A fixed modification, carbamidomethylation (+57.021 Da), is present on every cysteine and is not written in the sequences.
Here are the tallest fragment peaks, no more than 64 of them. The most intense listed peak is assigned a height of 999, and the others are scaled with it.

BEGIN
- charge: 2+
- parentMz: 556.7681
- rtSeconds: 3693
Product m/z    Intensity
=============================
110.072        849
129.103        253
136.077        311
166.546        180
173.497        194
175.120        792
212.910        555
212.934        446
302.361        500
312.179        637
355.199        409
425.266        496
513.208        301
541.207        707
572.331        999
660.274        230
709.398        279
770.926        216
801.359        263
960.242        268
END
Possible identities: {"[-17.0265]-QYEHFIHR": "99%"}
PTMs: cyclisation to pyroglutamate on the N-terminus
Molecular formula: C52H69N15O13
Intensity explained: 68%
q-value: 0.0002
Protein match: Malate dehydrogenase, peroxisomal (MDH3, P32419)
Location: 208-215
Taxon: Saccharomyces cerevisiae
Neutral mass: 1111.522 Da
Order not shown by the fragments: Q1-E3
Peak assignments:
175.120 y1
312.179 y2
425.266 y3
572.331 y4
709.398 y5
355.199 y5++
541.207 b4
801.359 b6
513.208 a4
110.072 imm H
136.077 imm Y

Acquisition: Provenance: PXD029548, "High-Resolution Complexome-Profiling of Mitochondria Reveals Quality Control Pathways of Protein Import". The biological material was derived from Saccharomyces cerevisiae. Recorded for this sample: material: isolated mitochondria; extract: digitonin-solubilised protein complexes, blue native gel slice; fraction: gel slice 113. The enzyme used for digestion was trypsin. Analysis was carried out on Orbitrap Exploris 480.